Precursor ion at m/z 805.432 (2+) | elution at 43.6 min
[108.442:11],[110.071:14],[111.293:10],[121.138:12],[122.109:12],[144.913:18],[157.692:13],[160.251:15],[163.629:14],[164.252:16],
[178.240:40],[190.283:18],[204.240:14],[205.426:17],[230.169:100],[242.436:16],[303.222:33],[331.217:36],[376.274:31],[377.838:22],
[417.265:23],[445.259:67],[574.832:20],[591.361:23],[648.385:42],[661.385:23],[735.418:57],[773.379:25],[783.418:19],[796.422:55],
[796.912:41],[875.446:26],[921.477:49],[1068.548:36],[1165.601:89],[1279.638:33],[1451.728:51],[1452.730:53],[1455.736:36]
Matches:
1. [+229.1629]-TNPFGESGGGTK[+229.1629] 99%
PTMs: a TMT 6/10/11-plex tag on the N-terminus and a TMT 6/10/11-plex tag on K12
Monoisotopic mass: 1608.8513 Da
Bonds covered: 8 of 11
Protein match: Adaptor protein, phosphotyrosine interacting with PH domain and leucine zipper 1 (APPL1, A0ABI7ZPM7)
Location: 478-489
Observed mass: 1608.849 Da
Fragment annotation: {"230.17": "intact tag", "1165.60": "y10", "445.26": "b2", "735.42": "y6", "796.42": "prec-18^2", "921.48": "y8", "648.39": "y5", "796.91": "prec-17^2", "1068.55": "y9", "331.22": "b1", "1279.64": "y11", "303.22": "a1", "376.27": "y1", "875.45": "b6", "591.36": "y4", "417.27": "a2"}

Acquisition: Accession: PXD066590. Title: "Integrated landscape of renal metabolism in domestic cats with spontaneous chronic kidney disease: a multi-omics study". The sample is from Felis catus. Recorded for this sample: material: kidney cortex. The protease used was trypsin. Measured on Orbitrap Fusion Lumos.